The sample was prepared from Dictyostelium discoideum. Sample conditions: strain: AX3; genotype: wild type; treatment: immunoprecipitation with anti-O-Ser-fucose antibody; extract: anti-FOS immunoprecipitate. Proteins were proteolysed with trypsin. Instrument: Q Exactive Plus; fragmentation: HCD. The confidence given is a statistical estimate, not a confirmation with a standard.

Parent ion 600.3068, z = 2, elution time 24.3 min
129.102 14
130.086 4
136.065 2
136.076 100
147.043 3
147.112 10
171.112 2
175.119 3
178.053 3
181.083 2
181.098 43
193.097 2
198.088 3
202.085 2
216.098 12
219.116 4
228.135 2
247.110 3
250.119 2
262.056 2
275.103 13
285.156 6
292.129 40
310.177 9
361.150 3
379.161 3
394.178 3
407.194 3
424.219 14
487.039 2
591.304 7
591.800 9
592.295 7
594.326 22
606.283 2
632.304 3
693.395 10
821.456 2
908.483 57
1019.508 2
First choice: YQSQVGINYK
P(correct): 0.99
PTMs: none
Formula: C54H82N14O17
Precursor mass error: +0.7 ppm
Cleavages seen: 7 of 9
From protein: Arf GTPase activating protein (DDB_G0292148, Q54DK9)
Residues whose order the peaks leave open: Y1-Q2, G6-I7
Annotated peaks:
129.102 14 y(1)-H2O
130.086 4 y(1)-NH3
136.065 2 ?
136.076 100 imm. Y
147.043 3 ?
147.112 10 y(1)
171.112 2 internal GI
175.119 3 ?
178.053 3 ?
181.083 2 ?
181.098 43 ?
193.097 2 ?
198.088 3 internal QS-H2O
202.085 2 ?
216.098 12 internal QS
219.116 4 ?
228.135 2 internal QV
247.110 3 ?
250.119 2 ?
262.056 2 ?
275.103 13 b(2)-NH3
285.156 6 internal QVG
292.129 40 b(2)
310.177 9 y(2)
361.150 3 b(3)-H2O
379.161 3 b(3)
394.178 3 ?
407.194 3 y(3)-NH3
424.219 14 y(3)
487.039 2 ?
591.304 7 p-H2O^2
591.800 9 p-NH3^2
592.295 7 ?
594.326 22 y(5)
606.283 2 b(5)
632.304 3 ?
693.395 10 y(6)
821.456 2 y(7)
908.483 57 y(8)
1019.508 2 y(9)-NH3